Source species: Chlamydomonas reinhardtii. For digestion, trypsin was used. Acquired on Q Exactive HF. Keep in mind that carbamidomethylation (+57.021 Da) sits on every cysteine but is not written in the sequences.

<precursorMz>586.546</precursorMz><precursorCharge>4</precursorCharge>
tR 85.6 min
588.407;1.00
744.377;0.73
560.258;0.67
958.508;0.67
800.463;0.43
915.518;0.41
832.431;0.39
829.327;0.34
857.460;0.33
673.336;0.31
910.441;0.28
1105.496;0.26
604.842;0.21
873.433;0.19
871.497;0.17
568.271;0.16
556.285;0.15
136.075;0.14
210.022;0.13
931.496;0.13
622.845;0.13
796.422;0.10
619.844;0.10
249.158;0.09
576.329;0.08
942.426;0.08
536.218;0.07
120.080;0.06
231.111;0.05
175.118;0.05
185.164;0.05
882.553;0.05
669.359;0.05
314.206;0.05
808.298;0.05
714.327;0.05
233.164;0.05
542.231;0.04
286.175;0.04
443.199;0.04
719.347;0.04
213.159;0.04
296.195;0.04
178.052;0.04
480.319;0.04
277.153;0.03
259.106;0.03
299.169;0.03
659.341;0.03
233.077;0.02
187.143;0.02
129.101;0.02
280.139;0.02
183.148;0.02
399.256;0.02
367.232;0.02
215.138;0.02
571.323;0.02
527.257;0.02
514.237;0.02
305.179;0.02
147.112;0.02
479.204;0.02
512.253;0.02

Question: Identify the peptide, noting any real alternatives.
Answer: YLAAHYAAEDPPLVYINHSAK (good)

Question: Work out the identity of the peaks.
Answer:
mz,ion
832.431,y7+
1105.496,b10+
556.285,b5+
136.075,immonium Y
931.496,y8+
619.844,y11++
249.158,a2+
669.359,y6+
719.347,b6+
277.153,b2+
129.101,y1-H2O+
571.323,y10++
305.179,y3+
147.112,y1+

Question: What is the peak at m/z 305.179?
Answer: Assignment for m/z 305.179: y3+, i.e. the last 3 residues (SAK), charge 1+.

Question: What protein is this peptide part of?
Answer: ADP-ribosylglycohydrolase (CHLRE_11g477950v5, A0A2K3D8I0), residues 94 to 114.

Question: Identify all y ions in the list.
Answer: y1, y3, y6, y7, y8, y10 and y11.